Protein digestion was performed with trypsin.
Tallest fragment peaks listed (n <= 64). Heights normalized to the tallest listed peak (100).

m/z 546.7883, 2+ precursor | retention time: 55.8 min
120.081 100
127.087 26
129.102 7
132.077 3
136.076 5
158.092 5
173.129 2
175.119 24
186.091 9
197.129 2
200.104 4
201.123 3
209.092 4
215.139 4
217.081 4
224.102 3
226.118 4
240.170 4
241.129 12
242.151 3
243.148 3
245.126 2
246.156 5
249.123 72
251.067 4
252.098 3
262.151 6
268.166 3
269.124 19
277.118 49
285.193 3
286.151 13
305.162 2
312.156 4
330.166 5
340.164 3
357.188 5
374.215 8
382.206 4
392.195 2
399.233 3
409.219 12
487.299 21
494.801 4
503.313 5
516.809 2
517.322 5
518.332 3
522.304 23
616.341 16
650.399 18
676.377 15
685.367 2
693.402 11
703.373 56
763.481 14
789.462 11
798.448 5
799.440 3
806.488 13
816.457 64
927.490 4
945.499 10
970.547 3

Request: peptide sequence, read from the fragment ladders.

The 2+ precursor at m/z 546.7883 corresponds to a neutral mass of 1091.562 Da.

y ions read from the C-terminal end; the starting point is water plus a proton (19.018):
y1 175.119: +156.101 = R
y2 246.156: +71.037 = A
y3 374.215: +128.059 = Q
y4 487.299: +113.084 = L/I
y5 616.341: +129.042 = E
y6 703.373: +87.032 = S
y7 816.457: +113.084 = L/I
y8 945.499: +129.042 = E
What remains between the final y ion and the whole peptide (MH+)? 147.07 = F

The assignment is FELSEIQAR, and calculation gives its mass as 1091.561 Da. Caveat: nothing in these steps tells L from I.

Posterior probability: 0.99
Ion assignments:
* 120.081 = imm F
* 158.092 = y1-NH3+
* 173.129 = LS-CO internal
* 175.119 = y1+
* 200.104 = QA internal
* 201.123 = LS internal
* 217.081 = SE internal
* 242.151 = IQ internal
* 246.156 = y2+
* 249.123 = a2+
* 277.118 = b2+
* 312.156 = ELS-H2O internal
* 330.166 = ELS internal
* 357.188 = y3-NH3+
* 374.215 = y3+
* 487.299 = y4+
* 616.341 = y5+
* 685.367 = y6-H2O+
* 703.373 = y6+
* 798.448 = y7-H2O+
* 816.457 = y7+
* 927.490 = y8-H2O+
* 945.499 = y8+